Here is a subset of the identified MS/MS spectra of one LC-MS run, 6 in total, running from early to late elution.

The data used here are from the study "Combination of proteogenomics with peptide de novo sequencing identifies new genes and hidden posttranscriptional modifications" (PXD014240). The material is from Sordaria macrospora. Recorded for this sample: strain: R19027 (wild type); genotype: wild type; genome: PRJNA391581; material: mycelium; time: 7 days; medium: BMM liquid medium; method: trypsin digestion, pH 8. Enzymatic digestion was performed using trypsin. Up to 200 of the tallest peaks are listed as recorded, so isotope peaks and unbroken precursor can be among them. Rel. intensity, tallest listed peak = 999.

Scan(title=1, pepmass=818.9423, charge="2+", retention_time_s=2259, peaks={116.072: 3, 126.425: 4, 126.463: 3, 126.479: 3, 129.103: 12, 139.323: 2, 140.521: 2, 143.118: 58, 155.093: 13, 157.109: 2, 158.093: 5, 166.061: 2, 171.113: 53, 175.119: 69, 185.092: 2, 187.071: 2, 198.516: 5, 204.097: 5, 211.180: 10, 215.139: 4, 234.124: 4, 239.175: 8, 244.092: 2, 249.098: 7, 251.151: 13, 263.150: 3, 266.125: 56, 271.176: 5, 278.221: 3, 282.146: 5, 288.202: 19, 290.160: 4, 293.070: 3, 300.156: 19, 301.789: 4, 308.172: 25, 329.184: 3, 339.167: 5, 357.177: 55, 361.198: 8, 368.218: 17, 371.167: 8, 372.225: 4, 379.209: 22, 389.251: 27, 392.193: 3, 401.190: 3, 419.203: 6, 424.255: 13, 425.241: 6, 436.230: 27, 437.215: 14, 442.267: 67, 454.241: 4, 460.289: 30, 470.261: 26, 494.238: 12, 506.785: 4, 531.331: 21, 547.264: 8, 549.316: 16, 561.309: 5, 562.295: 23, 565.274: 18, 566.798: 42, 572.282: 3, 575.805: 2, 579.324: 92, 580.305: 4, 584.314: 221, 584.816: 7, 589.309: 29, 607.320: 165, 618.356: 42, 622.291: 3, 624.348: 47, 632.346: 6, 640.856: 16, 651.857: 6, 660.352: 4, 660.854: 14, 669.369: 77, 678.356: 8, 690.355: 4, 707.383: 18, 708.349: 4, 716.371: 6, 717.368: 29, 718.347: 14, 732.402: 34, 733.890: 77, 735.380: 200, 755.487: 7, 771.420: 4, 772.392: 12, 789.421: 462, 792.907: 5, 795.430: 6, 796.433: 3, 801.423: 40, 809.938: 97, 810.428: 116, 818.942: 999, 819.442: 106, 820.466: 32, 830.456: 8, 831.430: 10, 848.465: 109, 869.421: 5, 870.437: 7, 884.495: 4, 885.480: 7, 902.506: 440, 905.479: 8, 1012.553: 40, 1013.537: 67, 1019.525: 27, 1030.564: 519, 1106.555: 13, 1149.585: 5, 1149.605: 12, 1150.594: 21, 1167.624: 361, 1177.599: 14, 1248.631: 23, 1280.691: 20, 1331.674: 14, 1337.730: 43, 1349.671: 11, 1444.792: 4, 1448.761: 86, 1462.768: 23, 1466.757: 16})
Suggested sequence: GIEGLHQIGNSAATLR
Match confidence: 99%
Modifications: none
Intensity explained: 90%
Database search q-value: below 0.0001
Source protein: Dipeptidase (SMACR_06589, A0A8S8ZTT7)
Termini: one end was not made by the enzyme
Identified fragments:
* 818.942 = p^2
* 1030.564 = y10
* 789.421 = y8
* 902.506 = y9
* 1167.624 = y11
* 584.314 = y11^2
* 735.380 = b7
* 607.320 = b6
* 810.428 = p-17^2
* 848.465 = b8
* 819.442 = p^2 isotope
* 809.938 = p-18^2
* 579.324 = a6
* 1448.761 = y14-18
* 733.890 = y14^2
* 669.369 = y13^2
* 175.119 = y1
* 1013.537 = y10-17
* 442.267 = a5
* 143.118 = a2
* 266.125 = int HQ
* 357.177 = b4
* 171.113 = b2
* 1337.730 = y13
* 618.356 = y6
* 1012.553 = y10-18
* 732.402 = y7
* 820.466 = a8
* 460.289 = y4
* 717.368 = b7-18
* 1019.525 = b10
* 389.251 = y3
* 436.230 = int GLHQ
* 470.261 = b5
* 308.172 = int GLH
* 1462.768 = b15
* 1248.631 = b13
* 379.209 = int LHQ
* 1150.594 = y11-17
* 288.202 = y2
* 300.156 = b3
* 707.383 = a7
* 640.856 = y12^2
* 437.215 = int EGLH
* 1331.674 = b14-18
* 718.347 = b7-17
* 1177.599 = b12
* 660.854 = y13-17^2
* 1106.555 = b11
* 251.151 = int LH
* 772.392 = y8-17
* 1149.605 = y11-18
* 1349.671 = b14
* 831.430 = b8-17
* 830.456 = b8-18
* 905.479 = b9
* 584.816 = y11^2 isotope
* 885.480 = y9-17
* 632.346 = y12-17^2
* 282.146 = b3-18
* 271.176 = y2-17
* 339.167 = b4-18
* 158.093 = y1-17
* 884.495 = y9-18
* 215.139 = int TL
* 506.785 = y10-18^2
* 372.225 = y3-17
* 329.184 = a4
* 157.109 = y1-18
* 187.071 = int EG
* 575.805 = y11-17^2

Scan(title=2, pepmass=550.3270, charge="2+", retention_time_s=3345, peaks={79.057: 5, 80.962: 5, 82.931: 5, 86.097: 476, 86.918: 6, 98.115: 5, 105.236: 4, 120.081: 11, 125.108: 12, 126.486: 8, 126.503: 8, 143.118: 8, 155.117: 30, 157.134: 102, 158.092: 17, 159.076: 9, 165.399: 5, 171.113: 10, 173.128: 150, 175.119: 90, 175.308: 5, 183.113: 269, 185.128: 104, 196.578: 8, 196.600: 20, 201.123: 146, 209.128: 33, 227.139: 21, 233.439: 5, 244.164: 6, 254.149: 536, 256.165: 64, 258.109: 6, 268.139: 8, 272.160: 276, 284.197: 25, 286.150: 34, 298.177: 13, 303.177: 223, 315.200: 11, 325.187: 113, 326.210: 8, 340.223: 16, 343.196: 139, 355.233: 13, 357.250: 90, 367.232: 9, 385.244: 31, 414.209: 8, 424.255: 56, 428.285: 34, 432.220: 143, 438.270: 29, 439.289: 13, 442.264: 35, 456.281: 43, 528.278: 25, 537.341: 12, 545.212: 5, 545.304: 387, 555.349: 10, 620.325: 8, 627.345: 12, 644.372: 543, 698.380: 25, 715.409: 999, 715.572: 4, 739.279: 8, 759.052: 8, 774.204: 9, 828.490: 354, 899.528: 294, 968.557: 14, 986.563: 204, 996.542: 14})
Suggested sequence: LSALAVLEQR
Match confidence: 99%
Modifications: none
Intensity explained: 92%
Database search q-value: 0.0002
Source protein: Probable electron transfer flavoprotein subunit alpha (SMACR_01843, A0A8S9A3W1)
Termini: one end was not made by the enzyme
Identified fragments:
* 715.409 = y6
* 644.372 = y5
* 254.149 = b3-18
* 86.097 = immonium L/I
* 545.304 = y4
* 828.490 = y7
* 899.528 = y8
* 272.160 = b3
* 183.113 = b2-18
* 303.177 = y2
* 986.563 = y9
* 173.128 = a2
* 201.123 = b2
* 432.220 = y3
* 343.196 = int SALA
* 185.128 = int AL
* 157.134 = int AL-28
* 357.250 = a4
* 175.119 = y1
* 256.165 = int ALA
* 456.281 = b5
* 428.285 = a5
* 286.150 = y2-17
* 385.244 = b4
* 438.270 = b5-18
* 698.380 = y6-17
* 528.278 = y4-17
* 284.197 = int LAV
* 158.092 = y1-17
* 968.557 = y9-18
* 355.233 = int ALAV
* 627.345 = y5-17
* 537.341 = b6-18
* 171.113 = int AV
* 555.349 = b6
* 159.076 = int SA
* 367.232 = b4-18
* 414.209 = y3-18
* 143.118 = int AV-28
* 244.164 = a3
* 258.109 = int EQ

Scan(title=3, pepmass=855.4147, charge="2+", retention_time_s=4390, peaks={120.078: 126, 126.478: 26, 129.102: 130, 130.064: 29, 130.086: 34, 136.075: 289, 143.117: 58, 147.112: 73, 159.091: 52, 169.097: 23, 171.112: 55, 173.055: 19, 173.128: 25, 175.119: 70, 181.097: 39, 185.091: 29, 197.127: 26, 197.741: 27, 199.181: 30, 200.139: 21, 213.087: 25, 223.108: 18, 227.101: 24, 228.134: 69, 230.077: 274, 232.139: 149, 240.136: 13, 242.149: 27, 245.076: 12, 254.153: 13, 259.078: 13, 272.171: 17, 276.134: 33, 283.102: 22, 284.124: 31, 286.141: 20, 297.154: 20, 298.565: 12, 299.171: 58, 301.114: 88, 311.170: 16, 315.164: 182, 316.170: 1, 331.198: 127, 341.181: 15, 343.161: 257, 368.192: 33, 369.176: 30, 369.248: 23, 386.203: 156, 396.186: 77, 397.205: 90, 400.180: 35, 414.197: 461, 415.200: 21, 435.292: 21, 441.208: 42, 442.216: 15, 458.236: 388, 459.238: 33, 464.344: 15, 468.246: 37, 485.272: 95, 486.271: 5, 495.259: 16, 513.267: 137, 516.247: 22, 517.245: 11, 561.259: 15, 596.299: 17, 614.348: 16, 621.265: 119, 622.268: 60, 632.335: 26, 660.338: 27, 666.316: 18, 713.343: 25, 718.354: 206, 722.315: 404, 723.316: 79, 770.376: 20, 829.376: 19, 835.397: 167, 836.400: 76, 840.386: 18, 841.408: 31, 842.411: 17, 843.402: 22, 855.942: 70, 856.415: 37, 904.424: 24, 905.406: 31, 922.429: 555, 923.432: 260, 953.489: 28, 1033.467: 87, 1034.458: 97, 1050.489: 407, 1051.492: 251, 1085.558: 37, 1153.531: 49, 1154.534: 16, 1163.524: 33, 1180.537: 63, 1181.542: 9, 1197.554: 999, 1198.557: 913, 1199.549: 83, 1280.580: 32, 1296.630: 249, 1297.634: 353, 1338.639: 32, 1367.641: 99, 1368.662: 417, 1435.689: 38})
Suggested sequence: DGGIAVFQSITM[Dioxidation]PEGR
Match confidence: 90%
Modifications: dioxidation on M12
Intensity explained: 72%
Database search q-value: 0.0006
Source protein: Cyclopropane-fatty-acyl-phospholipid synthase (SMACR_07186, A0A8S8ZQI5)
Identified fragments:
* 1197.554 = y10
* 1198.557 = y10 isotope
* 922.429 = y8
* 414.197 = b5
* 1050.489 = y9
* 722.315 = y6
* 458.236 = y4
* 1297.634 = y11 isotope
* 230.077 = b3
* 923.432 = y8 isotope
* 343.161 = b4
* 1051.492 = y9 isotope
* 1296.630 = y11
* 315.164 = a4
* 835.397 = y7
* 386.203 = a5
* 232.139 = y2
* 513.267 = b6
* 120.078 = immonium F
* 621.265 = y5
* 485.272 = a6
* 1033.467 = y9-17
* 723.316 = y6 isotope
* 396.186 = b5-18
* 836.400 = y7 isotope
* 175.119 = y1
* 228.134 = int GGI
* 1180.537 = y10-17
* 622.268 = y5 isotope
* 299.171 = int GGIA
* 143.117 = int GI-28
* 171.112 = int GI
* 441.208 = y4-17
* 459.238 = y4 isotope
* 276.134 = int FQ
* 905.406 = y8-17
* 284.124 = int PEG
* 242.149 = int GIA
* 660.338 = b7
* 227.101 = int PE
* 904.424 = y8-18
* 415.200 = b5 isotope
* 770.376 = b8-18
* 173.055 = b2
* 495.259 = b6-18
* 442.216 = y4-17 isotope
* 1181.542 = y10-17 isotope
* 486.271 = a6 isotope
* 316.170 = a4 isotope

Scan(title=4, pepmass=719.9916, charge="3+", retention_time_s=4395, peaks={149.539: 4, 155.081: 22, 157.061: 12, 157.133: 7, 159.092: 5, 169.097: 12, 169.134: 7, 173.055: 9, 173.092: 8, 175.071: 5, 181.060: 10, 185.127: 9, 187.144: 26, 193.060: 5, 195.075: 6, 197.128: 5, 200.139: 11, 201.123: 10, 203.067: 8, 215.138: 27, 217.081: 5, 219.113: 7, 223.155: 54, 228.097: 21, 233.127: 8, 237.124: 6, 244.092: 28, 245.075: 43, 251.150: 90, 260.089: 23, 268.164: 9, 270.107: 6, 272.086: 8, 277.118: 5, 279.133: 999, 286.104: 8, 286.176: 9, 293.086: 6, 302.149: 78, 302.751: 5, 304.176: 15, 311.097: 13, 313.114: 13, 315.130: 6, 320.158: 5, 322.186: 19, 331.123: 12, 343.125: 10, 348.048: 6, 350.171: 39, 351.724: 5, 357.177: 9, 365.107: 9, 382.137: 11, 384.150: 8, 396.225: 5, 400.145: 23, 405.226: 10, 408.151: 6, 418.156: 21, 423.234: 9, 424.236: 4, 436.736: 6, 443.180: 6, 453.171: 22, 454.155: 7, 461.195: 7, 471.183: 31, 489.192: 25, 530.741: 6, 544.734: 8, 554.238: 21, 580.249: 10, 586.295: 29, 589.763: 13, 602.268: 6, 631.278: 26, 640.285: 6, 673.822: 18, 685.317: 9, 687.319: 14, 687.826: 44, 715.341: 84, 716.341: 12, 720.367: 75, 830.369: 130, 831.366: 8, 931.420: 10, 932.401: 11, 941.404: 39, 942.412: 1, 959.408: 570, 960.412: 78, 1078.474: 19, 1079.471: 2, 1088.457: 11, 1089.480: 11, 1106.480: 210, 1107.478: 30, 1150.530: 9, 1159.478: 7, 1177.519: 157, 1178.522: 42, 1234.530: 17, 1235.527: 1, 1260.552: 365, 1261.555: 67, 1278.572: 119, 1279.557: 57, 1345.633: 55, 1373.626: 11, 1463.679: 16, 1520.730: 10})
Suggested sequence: HIATYEDEFATLAGDSSAPY
Match confidence: 99%
Modifications: none
Intensity explained: 82%
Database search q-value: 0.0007
Source protein: Elongation factor 1-beta (SMACR_07431, A0A8S8ZQ80)
Termini: one end was not made by the enzyme
Identified fragments:
* 279.133 = y2
* 959.408 = b8
* 1260.552 = b11-18
* 1106.480 = b9
* 1177.519 = b10
* 830.369 = b7
* 1278.572 = b11
* 251.150 = b2
* 715.341 = b6
* 960.412 = b8 isotope
* 302.149 = int FAT-18
* 1261.555 = b11-18 isotope
* 223.155 = a2
* 245.075 = int ED
* 1178.522 = b10 isotope
* 941.404 = b8-18
* 350.171 = y3
* 1107.478 = b9 isotope
* 586.295 = b5
* 244.092 = int AGD
* 215.138 = int TL
* 187.144 = int TL-28
* 260.089 = int GDS
* 155.081 = int AT-18
* 322.186 = b3
* 304.176 = b3-18
* 687.319 = b12-18^2
* 157.061 = int SS-18
* 716.341 = b6 isotope
* 331.123 = int AGDS
* 169.097 = int AP
* 1373.626 = b12-18
* 1088.457 = b9-18
* 405.226 = b4-18
* 931.420 = b18-18^2
* 580.249 = b10-18^2
* 185.127 = int IA
* 286.176 = int IAT
* 423.234 = b4
* 173.055 = int GD
* 268.164 = int IAT-18
* 357.177 = int LAGD
* 831.366 = b7 isotope
* 173.092 = int AT
* 544.734 = b9-18^2
* 203.067 = int DS
* 157.133 = int IA-28
* 219.113 = int FA
* 277.118 = int EF
* 217.081 = int ED-28
* 197.128 = int TL-18
* 320.158 = int FAT
* 175.071 = int SS
* 424.236 = b4 isotope
* 942.412 = b8-18 isotope

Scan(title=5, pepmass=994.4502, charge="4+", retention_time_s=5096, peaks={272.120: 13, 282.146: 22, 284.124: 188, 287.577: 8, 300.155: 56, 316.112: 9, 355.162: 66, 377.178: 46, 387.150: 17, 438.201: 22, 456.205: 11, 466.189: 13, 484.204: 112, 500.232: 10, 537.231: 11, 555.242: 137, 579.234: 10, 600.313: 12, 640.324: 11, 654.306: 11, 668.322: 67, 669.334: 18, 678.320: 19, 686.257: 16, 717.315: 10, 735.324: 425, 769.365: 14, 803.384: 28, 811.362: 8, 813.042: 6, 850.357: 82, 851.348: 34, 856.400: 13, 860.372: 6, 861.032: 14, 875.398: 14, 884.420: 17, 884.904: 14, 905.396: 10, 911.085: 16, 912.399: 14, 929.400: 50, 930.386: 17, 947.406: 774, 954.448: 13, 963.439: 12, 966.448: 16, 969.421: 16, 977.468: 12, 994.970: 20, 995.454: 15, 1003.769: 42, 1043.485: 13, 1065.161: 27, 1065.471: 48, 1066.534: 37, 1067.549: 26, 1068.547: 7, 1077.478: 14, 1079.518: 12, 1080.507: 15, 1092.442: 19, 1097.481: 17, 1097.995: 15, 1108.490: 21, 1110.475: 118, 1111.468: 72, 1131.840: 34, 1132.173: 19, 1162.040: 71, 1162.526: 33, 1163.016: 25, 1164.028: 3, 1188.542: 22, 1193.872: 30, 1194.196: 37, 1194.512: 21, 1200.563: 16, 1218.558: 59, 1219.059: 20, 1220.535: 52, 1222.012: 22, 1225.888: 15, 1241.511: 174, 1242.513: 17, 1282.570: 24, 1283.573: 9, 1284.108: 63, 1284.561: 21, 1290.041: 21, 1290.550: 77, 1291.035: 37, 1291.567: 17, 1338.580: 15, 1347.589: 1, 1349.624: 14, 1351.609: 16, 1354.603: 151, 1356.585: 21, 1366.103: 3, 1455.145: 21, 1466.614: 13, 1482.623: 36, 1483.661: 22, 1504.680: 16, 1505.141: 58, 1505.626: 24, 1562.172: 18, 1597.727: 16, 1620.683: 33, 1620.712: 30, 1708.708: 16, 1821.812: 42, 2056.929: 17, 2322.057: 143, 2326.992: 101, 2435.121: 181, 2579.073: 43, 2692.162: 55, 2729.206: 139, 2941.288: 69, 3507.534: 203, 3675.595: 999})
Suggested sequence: EAVPADAEAITNTIHDGFSVDAMHQLMYPN[Deamidated]GVSDDSR
Match confidence: 90%
Modifications: deamidation on N30
Intensity explained: 63%
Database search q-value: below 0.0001
Source protein: N-acetyltransferase domain-containing protein (SMACR_01558, A0A8S9A1J8)
Identified fragments:
* 3675.595 = y34
* 947.406 = y9
* 735.324 = y7
* 3507.534 = y32
* 284.124 = int PAD
* 1241.511 = y11
* 1354.603 = y12
* 555.242 = int PADAEA
* 1110.475 = y10
* 484.204 = int PADAE
* 2326.992 = y21
* 850.357 = y8
* 355.162 = int PADA
* 300.155 = b3
* 2692.162 = y24
* 929.400 = y9-18
* 377.178 = y3
* 2579.073 = y23
* 1821.812 = y16
* 1482.623 = y13
* 1620.712 = b30^2
* 1282.570 = y36^3
* 282.146 = b3-18
* 1290.041 = y23^2
* 1092.442 = y10-18
* 387.150 = int ADAE
* 930.386 = y9-17
* 1242.513 = y11 isotope
* 1504.680 = y27^2
* 1225.888 = y34^3
* 456.205 = int PN[Deamidated]GVS
* 654.306 = b7
* 579.234 = y5
* 717.315 = y7-18
* 316.112 = int DAE
* 860.372 = y23^3

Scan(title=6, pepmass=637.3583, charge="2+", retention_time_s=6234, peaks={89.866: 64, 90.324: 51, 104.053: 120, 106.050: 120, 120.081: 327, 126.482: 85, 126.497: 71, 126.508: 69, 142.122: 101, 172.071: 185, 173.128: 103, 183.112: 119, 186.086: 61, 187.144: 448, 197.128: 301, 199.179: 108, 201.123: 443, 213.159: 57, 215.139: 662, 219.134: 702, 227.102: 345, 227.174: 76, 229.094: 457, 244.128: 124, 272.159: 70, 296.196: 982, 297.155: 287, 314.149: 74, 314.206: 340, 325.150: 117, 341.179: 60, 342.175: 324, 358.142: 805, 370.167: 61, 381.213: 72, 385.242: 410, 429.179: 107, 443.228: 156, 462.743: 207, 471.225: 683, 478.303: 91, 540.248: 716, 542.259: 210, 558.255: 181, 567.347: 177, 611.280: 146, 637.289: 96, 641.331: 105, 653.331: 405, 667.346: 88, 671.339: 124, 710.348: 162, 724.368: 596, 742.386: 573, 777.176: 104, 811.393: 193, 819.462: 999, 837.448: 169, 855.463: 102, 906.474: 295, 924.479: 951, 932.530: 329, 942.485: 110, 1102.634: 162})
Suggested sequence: LTVAPEMLSLLS
Match confidence: 99%
Modifications: none
Intensity explained: 55%
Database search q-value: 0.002
Source protein: Phosphomannomutase (SMACR_00611, A0A8S8ZKK7)
Termini: one end was not made by the enzyme
Identified fragments:
* 296.196 = b3-18
* 924.479 = b9-18
* 358.142 = int PEM
* 219.134 = y2
* 471.225 = int PEML
* 215.139 = b2
* 724.368 = b7-18
* 742.386 = b7
* 187.144 = a2
* 201.123 = y2-18
* 385.242 = b4
* 227.102 = int PE
* 314.206 = b3
* 197.128 = b2-18
* 558.255 = int PEMLS
* 837.448 = b8-18
* 671.339 = int PEMLSL
* 106.050 = y1
* 104.053 = immonium M
* 199.179 = int LL-28
* 429.179 = int APEM
* 855.463 = b8
* 227.174 = int LL
* 272.159 = int TVA